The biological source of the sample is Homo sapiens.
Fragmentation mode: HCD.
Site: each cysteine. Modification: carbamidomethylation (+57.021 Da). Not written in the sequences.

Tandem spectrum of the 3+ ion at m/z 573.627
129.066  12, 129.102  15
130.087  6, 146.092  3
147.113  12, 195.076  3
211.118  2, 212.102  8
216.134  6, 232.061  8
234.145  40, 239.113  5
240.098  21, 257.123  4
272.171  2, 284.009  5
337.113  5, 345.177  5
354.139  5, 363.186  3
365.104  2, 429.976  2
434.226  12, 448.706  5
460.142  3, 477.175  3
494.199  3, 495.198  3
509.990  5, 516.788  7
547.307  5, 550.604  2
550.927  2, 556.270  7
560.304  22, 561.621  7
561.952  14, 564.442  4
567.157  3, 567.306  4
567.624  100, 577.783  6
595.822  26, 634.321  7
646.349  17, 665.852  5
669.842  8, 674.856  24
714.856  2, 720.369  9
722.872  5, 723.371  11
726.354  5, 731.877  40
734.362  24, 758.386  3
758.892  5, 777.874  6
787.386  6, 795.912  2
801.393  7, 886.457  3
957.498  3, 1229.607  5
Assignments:
mz,ion
516.788,y8^2+
560.304,y9^2+ +S
595.822,y10^2+ +A
646.349,y11^2+ +T
674.856,y12^2+ +G
731.877,y13^2+ +N
795.912,y14^2+ +Q
257.123,b2 +QQ
129.066,y1-H2O
665.852,y12-H2O^2+
722.872,y13-H2O^2+
723.371,y13-NH3^2+
787.386,y14-NH3^2+
239.113,b2-H2O
240.098,b2-NH3
354.139,b3-NH3
567.624,p-H2O^3+
Matches:
1. QQNGTASSRKTLWNQ (90%)
Modifications: none
Calculated mass: 1717.8496 Da
Intensity explained: 51%
Bonds covered: 7 of 14
Source protein: G-patch domain and KOW motifs-containing protein (GPKOW, Q92917)
Location: 306-320
Protein's organism: Homo sapiens
Neutral mass: 1717.859 Da